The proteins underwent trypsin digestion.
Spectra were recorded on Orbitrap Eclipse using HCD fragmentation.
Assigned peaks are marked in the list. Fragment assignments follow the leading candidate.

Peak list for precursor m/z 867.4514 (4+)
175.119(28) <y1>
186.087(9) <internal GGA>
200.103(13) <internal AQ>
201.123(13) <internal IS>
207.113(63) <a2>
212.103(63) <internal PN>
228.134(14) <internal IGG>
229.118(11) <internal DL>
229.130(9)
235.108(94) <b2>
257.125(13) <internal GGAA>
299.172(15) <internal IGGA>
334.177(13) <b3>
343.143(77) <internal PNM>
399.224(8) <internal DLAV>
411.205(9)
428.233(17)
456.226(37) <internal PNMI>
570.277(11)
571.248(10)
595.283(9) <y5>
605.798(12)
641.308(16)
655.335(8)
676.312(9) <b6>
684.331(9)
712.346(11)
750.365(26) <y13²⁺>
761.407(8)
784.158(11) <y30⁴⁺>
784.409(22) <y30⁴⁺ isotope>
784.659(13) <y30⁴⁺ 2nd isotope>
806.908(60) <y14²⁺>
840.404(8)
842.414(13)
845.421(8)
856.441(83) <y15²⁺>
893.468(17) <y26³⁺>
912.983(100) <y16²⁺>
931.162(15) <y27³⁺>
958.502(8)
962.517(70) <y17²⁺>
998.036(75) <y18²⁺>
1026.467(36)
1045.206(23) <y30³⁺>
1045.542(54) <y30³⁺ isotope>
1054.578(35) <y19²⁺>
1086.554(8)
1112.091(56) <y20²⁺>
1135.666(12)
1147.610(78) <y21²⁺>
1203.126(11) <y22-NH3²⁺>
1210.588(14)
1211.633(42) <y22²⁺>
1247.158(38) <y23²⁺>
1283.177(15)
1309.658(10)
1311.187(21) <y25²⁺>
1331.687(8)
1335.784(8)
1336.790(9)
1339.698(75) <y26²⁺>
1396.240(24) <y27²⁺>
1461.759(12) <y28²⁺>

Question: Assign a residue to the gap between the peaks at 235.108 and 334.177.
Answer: Observed difference: 99.069. Matching residue: valine (V). Residue mass: 99.068.

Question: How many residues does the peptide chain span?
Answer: It contains 33 residues.

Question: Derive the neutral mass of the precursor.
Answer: First m/z − 1.00728, then × 4: 3465.776 Da.

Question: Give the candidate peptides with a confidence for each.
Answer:
1. SFVPNMIGGAAQADLAVLVISARKGEFETGFDR (confidence 99%)